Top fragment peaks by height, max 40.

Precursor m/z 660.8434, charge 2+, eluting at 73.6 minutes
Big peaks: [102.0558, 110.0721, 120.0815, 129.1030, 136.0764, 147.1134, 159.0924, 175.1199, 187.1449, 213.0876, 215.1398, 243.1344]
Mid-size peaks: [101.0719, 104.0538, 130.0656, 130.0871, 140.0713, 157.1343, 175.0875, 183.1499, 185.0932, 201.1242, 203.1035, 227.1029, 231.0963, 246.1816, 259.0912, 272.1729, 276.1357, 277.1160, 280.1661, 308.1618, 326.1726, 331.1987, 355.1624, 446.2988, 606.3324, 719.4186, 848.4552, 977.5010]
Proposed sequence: ETLEEIC(cam)SIVK (moderate, 70%); ETIEEIC(cam)SIVK (very low, 30%)
The sequence fits with Ile and with Leu.
Observed mass: 1319.672 Da
Ion assignments for the first candidate:
102.0558 a1
129.1030 y1-18
130.0871 y1-17
147.1134 y1
203.1035 a2
213.0876 b2-18
231.0963 b2
246.1816 y2
326.1726 b3-18
446.2988 y4
606.3324 y5
719.4186 y6
848.4552 y7
977.5010 y8

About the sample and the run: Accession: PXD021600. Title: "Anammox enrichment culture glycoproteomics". Species listed for the study: Candidatus Kuenenia stuttgartensis and Candidatus Brocadia sapporoensis. Conditions of this sample: material: enrichment culture biomass. Peptides were produced with trypsin as the protease. Instrument: Q Exactive (fragmentation by HCD).